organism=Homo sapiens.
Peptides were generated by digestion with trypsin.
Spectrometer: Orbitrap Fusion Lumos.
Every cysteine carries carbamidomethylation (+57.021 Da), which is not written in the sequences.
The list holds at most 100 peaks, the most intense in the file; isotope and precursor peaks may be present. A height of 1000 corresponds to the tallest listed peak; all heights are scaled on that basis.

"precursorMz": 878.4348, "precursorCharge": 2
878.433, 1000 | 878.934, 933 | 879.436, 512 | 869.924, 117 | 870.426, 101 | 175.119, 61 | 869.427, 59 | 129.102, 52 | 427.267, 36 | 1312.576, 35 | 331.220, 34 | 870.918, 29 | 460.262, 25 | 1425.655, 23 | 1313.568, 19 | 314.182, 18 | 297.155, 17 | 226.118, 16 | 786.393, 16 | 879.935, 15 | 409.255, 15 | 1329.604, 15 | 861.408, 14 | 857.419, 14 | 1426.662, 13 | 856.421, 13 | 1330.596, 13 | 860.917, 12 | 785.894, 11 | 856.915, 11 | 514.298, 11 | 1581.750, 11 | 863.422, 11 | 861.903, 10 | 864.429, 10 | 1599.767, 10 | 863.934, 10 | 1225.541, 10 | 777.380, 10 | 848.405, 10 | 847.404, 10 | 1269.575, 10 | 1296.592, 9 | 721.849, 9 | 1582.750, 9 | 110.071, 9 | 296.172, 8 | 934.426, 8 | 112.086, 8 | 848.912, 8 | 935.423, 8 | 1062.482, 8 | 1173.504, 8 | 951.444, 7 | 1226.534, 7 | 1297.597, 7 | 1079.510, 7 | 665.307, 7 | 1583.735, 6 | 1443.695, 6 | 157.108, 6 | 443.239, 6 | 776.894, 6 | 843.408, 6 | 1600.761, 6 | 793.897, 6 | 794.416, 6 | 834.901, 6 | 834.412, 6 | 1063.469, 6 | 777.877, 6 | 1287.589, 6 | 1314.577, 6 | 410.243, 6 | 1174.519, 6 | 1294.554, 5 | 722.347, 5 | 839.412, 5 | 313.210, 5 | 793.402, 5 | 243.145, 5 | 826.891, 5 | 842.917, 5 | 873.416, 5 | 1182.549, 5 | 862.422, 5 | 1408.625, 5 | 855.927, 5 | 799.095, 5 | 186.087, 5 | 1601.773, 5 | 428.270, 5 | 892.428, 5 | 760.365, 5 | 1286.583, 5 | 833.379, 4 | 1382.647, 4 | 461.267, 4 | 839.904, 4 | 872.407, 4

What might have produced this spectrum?
ANKISYQSSSTEERR [99%]

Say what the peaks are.
112.086 is Imm-R-NH3, 157.108 is y1-H2O, 175.119 is y1, 186.087 is b2, 243.145 is internal-NK, 296.172 is b3-H2O, 297.155 is b3-NH3, 313.210 is y2-H2O, 314.182 is b3, 331.220 is y2, 409.255 is b4-H2O, 410.243 is b4-NH3, 427.267 is b4, 428.270 is b4 M+1, 443.239 is y3-NH3, 460.262 is y3, 461.267 is y3 M+1, 514.298 is b5, 665.307 is y11++, 721.849 is y12++, 722.347 is y12++ M+1, 760.365 is y6-NH3, 776.894 is y13-H2O++, 777.380 is y6, 785.894 is y13++, 786.393 is y13++ M+1, 834.412 is y14-NH3++, 842.917 is y14++, 869.427 is precursor-H2O++, 869.924 is precursor-NH3++, 870.426 is precursor-NH3++ M+1, 878.433 is precursor++, 878.934 is precursor++ M+1, 879.436 is precursor++ M+2, 879.935 is precursor++ M+3, 934.426 is y8-NH3, 935.423 is y8-NH3 M+1, 951.444 is y8, 1062.482 is y9-NH3, 1079.510 is y9, 1225.541 is y10-NH3, 1226.534 is y10-NH3 M+1, 1296.592 is b12, 1297.597 is b12 M+1, 1312.576 is y11-NH3, 1313.568 is y11-NH3 M+1, 1314.577 is y11-NH3 M+2, 1329.604 is y11, 1330.596 is y11 M+1, 1408.625 is b13-NH3, 1425.655 is b13, 1426.662 is b13 M+1, 1581.750 is b14, 1582.750 is b14 M+1

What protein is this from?
Semenogelin-1 (SEMG1, P04279), residues 283 to 297.